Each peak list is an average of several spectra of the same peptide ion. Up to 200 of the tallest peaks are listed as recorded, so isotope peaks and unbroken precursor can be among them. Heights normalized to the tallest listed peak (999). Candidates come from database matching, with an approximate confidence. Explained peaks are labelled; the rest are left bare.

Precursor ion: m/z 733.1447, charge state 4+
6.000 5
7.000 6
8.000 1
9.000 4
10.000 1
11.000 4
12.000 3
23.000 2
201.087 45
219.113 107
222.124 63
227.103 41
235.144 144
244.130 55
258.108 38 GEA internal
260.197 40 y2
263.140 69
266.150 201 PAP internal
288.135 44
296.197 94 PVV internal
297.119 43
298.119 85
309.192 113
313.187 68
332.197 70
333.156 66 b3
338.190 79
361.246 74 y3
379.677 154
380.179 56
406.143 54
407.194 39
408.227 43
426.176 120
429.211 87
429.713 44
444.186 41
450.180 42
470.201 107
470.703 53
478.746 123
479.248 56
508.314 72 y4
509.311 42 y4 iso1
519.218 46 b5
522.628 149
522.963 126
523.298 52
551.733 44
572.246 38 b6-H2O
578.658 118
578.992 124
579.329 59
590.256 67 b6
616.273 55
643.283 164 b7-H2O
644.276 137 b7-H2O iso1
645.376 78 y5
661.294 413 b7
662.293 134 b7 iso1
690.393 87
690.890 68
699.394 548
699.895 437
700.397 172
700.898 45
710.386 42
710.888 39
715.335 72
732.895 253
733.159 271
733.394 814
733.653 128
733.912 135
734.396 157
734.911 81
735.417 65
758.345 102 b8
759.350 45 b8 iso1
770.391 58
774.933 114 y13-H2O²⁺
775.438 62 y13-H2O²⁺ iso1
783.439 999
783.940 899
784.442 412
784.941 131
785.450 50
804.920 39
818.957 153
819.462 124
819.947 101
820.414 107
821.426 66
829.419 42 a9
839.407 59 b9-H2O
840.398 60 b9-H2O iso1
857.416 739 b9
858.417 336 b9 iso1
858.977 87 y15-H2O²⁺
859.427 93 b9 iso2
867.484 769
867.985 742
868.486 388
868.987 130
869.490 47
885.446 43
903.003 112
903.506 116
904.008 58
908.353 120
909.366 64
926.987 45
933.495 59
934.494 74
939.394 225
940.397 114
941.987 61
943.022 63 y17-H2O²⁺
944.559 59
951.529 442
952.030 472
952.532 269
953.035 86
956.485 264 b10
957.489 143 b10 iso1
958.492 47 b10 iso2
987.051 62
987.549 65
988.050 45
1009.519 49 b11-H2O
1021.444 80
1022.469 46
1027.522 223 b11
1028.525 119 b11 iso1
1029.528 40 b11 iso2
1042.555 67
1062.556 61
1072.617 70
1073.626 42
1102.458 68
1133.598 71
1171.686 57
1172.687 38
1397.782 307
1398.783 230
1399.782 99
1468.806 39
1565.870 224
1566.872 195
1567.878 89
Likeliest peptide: FGQGEAAPVVAPAPAPAPEVQTK[Propionamide]HFTLK - 90%
Explained intensity: 22%; Bonds covered: 12 of 27; Protein's organism: Escherichia coli; Residues whose order the peaks leave open: F1-Q3, G4-E5, P12-K23, L27-K28

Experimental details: Sample from Escherichia coli. Fragmentation mode: HCD.